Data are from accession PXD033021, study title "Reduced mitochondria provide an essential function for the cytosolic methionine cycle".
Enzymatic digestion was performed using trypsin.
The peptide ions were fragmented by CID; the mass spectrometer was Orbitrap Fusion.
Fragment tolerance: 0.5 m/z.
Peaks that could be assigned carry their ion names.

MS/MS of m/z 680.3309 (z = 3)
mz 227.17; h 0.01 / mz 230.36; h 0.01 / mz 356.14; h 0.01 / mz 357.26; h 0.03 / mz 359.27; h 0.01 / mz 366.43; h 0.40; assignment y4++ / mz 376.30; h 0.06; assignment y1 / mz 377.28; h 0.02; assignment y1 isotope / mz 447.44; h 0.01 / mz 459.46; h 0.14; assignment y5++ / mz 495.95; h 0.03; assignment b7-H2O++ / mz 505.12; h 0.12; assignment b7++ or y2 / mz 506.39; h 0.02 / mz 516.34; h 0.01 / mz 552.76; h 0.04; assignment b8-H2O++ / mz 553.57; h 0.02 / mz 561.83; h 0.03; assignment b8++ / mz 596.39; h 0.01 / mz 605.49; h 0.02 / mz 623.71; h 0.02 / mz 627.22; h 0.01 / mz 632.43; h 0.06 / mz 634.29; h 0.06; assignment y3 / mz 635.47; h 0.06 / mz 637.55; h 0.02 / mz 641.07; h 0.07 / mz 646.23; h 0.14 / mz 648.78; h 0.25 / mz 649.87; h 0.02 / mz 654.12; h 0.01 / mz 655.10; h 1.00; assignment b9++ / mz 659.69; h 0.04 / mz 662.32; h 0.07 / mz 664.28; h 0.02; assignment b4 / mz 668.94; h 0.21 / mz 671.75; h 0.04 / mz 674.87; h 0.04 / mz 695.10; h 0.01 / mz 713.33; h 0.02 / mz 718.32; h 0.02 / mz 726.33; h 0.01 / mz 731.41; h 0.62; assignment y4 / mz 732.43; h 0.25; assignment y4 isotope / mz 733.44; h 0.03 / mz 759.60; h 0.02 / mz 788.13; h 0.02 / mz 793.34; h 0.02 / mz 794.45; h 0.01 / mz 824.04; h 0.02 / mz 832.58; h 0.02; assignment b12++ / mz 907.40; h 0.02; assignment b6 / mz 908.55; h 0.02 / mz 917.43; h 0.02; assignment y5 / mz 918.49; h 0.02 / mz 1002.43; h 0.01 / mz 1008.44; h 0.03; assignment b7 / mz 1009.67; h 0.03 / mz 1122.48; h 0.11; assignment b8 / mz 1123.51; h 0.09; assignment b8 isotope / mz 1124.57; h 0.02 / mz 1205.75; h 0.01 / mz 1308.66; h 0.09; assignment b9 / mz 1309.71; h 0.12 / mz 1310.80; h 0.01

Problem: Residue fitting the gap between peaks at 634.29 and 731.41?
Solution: The separation is 97.12, consistent with proline (P) at residue mass 97.05.

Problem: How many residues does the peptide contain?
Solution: A total of 13 residues.

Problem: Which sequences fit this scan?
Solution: (+229.16)-GDFDENTNWPEEK(+229.16)
Chance of being right: 99%
Competing matches: n/a

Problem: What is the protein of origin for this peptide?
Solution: Vacuolar protein sorting-associated protein 29 (PAPYR_1589, A0ABQ8URZ9), residues 67 to 79.

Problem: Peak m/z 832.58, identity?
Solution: m/z 832.58 represents b12++, namely the first 12 residues (GDFDENTNWPEE), charge 2+.

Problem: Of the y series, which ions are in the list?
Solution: y1, y3, y4 and y5.